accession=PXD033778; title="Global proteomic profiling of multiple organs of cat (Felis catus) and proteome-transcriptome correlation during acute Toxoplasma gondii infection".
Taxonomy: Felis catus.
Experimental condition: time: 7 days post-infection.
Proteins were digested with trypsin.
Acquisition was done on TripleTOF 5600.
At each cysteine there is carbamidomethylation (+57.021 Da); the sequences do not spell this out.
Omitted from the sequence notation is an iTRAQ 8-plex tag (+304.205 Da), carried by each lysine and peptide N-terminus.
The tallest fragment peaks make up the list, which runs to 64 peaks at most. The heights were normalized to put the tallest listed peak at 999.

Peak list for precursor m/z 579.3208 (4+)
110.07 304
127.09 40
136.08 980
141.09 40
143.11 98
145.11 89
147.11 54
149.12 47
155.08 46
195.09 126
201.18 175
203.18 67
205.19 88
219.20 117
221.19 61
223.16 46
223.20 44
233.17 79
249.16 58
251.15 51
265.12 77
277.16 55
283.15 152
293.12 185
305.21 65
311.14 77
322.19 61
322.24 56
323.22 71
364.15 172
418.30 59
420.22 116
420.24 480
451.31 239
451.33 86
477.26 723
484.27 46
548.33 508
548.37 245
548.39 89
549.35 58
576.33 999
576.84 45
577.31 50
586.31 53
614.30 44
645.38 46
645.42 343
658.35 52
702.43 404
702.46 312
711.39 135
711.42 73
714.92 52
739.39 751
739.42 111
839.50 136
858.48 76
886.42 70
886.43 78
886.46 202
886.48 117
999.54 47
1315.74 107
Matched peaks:
576.33: b3
136.08: Y immonium
739.39: b4
477.26: b2
548.33: a3
420.24: b1
645.42: y3
702.46: y4
110.07: H immonium
548.37: y2
451.31: y1
886.46: b5
293.12: YE internal
364.15: YEA internal
283.15: YF-CO internal
839.50: y5
1315.74: y9
311.14: YF internal
323.22: y3(2+)
305.21: intact tag
714.92: y10(2+)
251.15: LH internal
999.54: b6
576.84: y8(2+)
Likeliest peptide: DGVYFLYEALHGPPK
Reliability: 0.99
Error: -3.4 ppm; Neutral mass: 2313.254 Da; Order not shown by the fragments: E8-L10